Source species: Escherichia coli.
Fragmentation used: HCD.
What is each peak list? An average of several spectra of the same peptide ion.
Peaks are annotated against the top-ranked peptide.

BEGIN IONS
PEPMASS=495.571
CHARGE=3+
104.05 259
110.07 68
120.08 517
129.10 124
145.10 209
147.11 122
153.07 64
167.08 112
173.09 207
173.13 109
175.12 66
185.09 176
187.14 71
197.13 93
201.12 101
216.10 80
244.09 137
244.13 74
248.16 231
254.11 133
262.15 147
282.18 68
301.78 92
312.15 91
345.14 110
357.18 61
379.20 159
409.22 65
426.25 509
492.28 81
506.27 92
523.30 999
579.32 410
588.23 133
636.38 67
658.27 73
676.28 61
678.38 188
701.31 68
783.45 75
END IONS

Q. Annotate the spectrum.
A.
y5 579.32
immonium M 104.05
y2 248.16
a2 145.10
b2 173.09
y6 678.38
y3 379.20
y1-H2O 129.10
y1 147.11
y4 492.28
b3 244.13
b7-H2O 658.27
b7 676.28

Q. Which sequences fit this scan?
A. TAATSDEMVSLMTK, probability 0.99

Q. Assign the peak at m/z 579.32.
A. m/z 579.32 represents y5, namely the last 5 residues (SLMTK), charge 1+.

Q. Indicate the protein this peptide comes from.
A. Bifunctional polyhydroxybutyrate synthase / ABC transporter periplasmic binding protein (ydcS, P76108), residues 72 to 85.

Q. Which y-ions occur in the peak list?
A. y1, y2, y3, y4, y5 and y6.

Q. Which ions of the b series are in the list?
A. b2, b3 and b7.